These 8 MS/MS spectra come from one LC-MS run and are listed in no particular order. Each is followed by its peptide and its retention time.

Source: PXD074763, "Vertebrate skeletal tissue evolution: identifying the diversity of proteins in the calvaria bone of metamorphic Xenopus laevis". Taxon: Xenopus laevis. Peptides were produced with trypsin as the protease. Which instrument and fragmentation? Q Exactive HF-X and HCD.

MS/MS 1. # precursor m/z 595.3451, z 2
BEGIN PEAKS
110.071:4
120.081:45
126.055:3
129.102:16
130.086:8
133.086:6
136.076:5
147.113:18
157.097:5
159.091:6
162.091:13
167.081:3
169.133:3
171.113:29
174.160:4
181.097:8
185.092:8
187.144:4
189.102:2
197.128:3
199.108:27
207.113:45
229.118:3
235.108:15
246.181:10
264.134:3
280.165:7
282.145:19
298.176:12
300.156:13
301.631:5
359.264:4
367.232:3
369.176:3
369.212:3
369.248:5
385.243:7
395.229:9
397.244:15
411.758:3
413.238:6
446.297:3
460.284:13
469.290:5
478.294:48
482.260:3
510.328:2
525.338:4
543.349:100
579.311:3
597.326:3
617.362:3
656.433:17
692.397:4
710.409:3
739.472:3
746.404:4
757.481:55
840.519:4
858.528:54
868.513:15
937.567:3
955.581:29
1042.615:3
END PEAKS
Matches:
1. FSPTTIPSLVK - confident, 99%
Marked peaks:
120.081,imm F
129.102,y1-H2O
130.086,y1-NH3
147.113,y1
157.097,int. SP-CO
167.081,int. SP-H2O
171.113,int. PT-CO
181.097,int. PT-H2O
185.092,int. SP
199.108,int. PT
207.113,a2
235.108,b2
246.181,y2
280.165,int. IPS-H2O
282.145,int. PTT-H2O
298.176,int. IPS
300.156,int. PTT
359.264,y3
397.244,int. PSLV
413.238,int. PTTI
446.297,y4
469.290,y9-H2O++
478.294,y9++
525.338,y5-H2O
543.349,y5
597.326,int. PTTIPS
656.433,y6
739.472,y7-H2O
757.481,y7
840.519,y8-H2O
858.528,y8
937.567,y9-H2O
955.581,y9
1042.615,y10
Elution time: 40.4 minutes

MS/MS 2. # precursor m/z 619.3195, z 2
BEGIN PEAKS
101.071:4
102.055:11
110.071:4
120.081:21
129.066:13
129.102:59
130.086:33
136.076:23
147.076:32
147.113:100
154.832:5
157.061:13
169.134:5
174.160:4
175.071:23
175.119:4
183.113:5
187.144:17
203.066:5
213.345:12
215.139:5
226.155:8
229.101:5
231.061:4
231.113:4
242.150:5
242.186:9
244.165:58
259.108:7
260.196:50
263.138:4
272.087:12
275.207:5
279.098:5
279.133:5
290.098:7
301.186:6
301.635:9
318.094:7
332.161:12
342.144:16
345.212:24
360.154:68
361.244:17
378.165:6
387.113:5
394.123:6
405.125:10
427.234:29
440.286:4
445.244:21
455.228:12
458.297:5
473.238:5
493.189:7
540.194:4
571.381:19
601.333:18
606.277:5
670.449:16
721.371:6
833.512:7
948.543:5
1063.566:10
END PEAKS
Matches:
1. SSDDYVLLTPK - confident, 99%
Marked peaks:
129.102,y1-H2O
130.086,y1-NH3
136.076,imm Y
147.076,a2
147.113,y1
157.061,b2-H2O
175.071,b2
187.144,int. LT-CO
203.066,int. SD
215.139,int. LT
226.155,y2-H2O
231.061,int. DD
244.165,y2
263.138,int. YV
272.087,b3-H2O
279.098,int. DY
290.098,b3
318.094,int. SDD
345.212,y3
378.165,int. DYV
387.113,b4-H2O
394.123,int. DDY
405.125,b4
440.286,y4-H2O
458.297,y4
493.189,int. DDYV
571.381,y5
670.449,y6
833.512,y7
948.543,y8
1063.566,y9
Elution time: 34.1 minutes

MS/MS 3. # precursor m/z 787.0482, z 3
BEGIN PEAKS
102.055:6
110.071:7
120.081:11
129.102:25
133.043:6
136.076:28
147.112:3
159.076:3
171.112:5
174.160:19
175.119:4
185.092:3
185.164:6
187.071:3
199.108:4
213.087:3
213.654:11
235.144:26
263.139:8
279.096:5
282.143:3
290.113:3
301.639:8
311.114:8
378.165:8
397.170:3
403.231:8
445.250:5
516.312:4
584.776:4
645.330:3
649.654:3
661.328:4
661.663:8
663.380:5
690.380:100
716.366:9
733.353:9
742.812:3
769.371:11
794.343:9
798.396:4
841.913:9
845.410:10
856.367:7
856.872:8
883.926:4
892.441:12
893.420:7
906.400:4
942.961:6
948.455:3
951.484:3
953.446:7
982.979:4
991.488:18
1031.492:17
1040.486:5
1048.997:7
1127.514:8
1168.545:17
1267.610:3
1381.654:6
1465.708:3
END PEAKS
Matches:
1. VYDPTTSTLNVHWEAAEGNVR - confident, 99%
Marked peaks:
102.055,imm E
110.071,imm H
136.076,imm Y
159.076,int. EG-CO
171.112,int. PT-CO
175.119,y1
185.092,int. DP-CO
187.071,int. EG
199.108,int. PT
213.087,int. DP
235.144,a2
263.139,b2
279.096,int. YD
378.165,b3
445.250,y4
584.776,y10++
645.330,y6
661.328,y18+++
661.663,y18+++ iso1
716.366,y7
798.396,y14++
841.913,y15++
845.410,y8
883.926,y16-NH3++
892.441,y16++
893.420,b16++
942.961,y17++
982.979,y18-NH3++
991.488,y18++
1031.492,y9
1040.486,y19-NH3++
1048.997,y19++
1168.545,y10
1267.610,y11
1381.654,y12
Elution time: 39.1 minutes

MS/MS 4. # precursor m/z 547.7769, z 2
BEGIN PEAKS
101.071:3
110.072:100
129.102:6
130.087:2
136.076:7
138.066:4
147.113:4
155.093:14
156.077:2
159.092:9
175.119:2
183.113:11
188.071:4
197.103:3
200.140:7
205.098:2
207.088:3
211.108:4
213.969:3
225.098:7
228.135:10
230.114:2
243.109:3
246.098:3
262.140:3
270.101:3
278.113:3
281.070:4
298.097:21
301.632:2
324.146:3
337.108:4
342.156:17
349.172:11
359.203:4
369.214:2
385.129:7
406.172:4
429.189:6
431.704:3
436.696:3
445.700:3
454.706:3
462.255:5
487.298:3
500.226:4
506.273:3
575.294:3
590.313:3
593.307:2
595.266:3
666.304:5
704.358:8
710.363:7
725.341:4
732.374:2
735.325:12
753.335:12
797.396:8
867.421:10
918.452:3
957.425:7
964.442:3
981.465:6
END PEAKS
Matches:
1. LNYNQISDK - confident, 99%
Marked peaks:
101.071,imm Q
129.102,y1-H2O
130.087,y1-NH3
136.076,imm Y
147.113,y1
200.140,a2
211.108,b2-NH3
228.135,b2
262.140,y2
349.172,y3
462.255,y4
590.313,y5
704.358,y6
867.421,y7
964.442,y8-NH3
981.465,y8
Elution time: 20.7 minutes

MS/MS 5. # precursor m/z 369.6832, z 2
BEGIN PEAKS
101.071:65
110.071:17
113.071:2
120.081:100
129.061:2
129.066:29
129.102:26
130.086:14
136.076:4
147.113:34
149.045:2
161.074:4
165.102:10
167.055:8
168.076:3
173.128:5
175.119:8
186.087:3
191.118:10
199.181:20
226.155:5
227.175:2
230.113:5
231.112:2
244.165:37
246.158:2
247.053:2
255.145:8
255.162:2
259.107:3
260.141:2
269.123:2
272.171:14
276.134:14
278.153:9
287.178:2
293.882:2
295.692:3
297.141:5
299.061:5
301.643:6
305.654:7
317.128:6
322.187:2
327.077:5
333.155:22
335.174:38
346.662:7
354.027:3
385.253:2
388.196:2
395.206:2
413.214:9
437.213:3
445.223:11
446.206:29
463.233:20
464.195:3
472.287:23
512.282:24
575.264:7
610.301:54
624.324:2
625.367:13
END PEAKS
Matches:
1. GAFQGMK - confident, 98%
Marked peaks:
101.071,a2
120.081,imm F
129.066,b2
129.102,y1-H2O
130.086,y1-NH3
147.113,y1
186.087,int. QG
260.141,y2-H2O
276.134,b3
278.153,y2
297.141,y5-NH3++
305.654,y5++
317.128,int. QGM
333.155,int. FQG
335.174,y3
445.223,y4-H2O
446.206,y4-NH3
463.233,y4
464.195,int. FQGM
610.301,y5
Elution time: 16.4 minutes

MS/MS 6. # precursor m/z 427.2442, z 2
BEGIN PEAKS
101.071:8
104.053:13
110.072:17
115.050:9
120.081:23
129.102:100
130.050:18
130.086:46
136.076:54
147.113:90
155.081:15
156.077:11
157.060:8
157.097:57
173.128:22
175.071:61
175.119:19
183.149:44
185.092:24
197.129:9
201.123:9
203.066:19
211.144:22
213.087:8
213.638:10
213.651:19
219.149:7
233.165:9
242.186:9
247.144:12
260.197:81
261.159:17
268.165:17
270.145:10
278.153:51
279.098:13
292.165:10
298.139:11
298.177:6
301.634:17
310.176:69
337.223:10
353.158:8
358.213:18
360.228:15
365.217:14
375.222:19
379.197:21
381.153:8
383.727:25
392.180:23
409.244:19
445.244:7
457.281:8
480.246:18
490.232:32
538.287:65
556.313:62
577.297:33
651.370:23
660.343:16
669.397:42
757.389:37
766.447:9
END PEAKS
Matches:
1. SPIFVYK - confident, 99%
Marked peaks:
120.081,imm F
129.102,y1-H2O
130.086,y1-NH3
136.076,imm Y
147.113,y1
157.097,a2
185.092,b2
270.145,y4-NH3++
292.165,y2-H2O
298.177,b3
310.176,y2
358.213,int. PIF
360.228,int. IFV
383.727,y6++
409.244,y3
445.244,b4
457.281,int. PIFV
556.313,y4
669.397,y5
766.447,y6
Elution time: 28.1 minutes

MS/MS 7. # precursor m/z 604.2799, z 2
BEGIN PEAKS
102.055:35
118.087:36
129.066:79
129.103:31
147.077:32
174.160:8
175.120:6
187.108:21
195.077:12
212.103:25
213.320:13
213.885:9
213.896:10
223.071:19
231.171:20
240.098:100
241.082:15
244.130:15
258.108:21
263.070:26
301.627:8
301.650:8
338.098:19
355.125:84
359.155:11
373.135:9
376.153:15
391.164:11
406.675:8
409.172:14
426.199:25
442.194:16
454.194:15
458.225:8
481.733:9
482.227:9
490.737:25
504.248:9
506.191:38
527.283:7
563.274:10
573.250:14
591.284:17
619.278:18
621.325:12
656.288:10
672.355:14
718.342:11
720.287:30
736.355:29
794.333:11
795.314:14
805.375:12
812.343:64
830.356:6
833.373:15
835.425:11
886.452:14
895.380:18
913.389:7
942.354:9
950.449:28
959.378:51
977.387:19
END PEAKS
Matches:
1. EQDVDKDM[Oxidation]IV - confident, 99%
Marked peaks:
102.055,a1
118.087,y1
231.171,y2
240.098,b2-H2O
241.082,b2-NH3
244.130,int. DK
258.108,b2
263.070,int. DM[Oxidation]
355.125,b3-H2O
359.155,int. DKD
373.135,b3
376.153,int. DM[Oxidation]I
391.164,int. KDM[Oxidation]
406.675,b7-H2O++
454.194,b4-H2O
458.225,int. DVDK
504.248,int. KDM[Oxidation]I
506.191,int. DKDM[Oxidation]
621.325,y5
672.355,y6-CH4SO
718.342,y6-H2O
736.355,y6
812.343,b7-H2O
830.356,b7
835.425,y7
886.452,y8-CH4SO
913.389,b8-CH4SO
950.449,y8
959.378,b8-H2O
977.387,b8
Elution time: 22.3 minutes

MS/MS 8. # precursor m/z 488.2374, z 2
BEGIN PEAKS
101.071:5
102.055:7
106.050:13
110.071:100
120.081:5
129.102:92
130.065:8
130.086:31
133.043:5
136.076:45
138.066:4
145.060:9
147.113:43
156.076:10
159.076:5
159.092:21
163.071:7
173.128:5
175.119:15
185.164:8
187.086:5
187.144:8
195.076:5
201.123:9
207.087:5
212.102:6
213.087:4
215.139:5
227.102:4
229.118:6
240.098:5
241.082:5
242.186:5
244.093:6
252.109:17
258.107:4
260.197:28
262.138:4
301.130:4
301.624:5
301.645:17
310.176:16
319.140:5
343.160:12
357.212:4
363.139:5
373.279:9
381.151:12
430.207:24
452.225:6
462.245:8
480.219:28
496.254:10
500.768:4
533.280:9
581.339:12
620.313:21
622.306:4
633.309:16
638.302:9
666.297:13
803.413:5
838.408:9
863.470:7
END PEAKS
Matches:
1. HNEVWYK - confident, 99%
Marked peaks:
102.055,imm E
110.071,imm H
129.102,y1-H2O
130.086,y1-NH3
136.076,imm Y
147.113,y1
159.092,imm W
201.123,int. EV-CO
229.118,int. EV
244.093,int. NE
252.109,b2
310.176,y2
343.160,int. NEV
363.139,b3-H2O
381.151,b3
452.225,a4
480.219,b4
496.254,y3
638.302,a5
666.297,b5
838.408,y6
Elution time: 17.0 minutes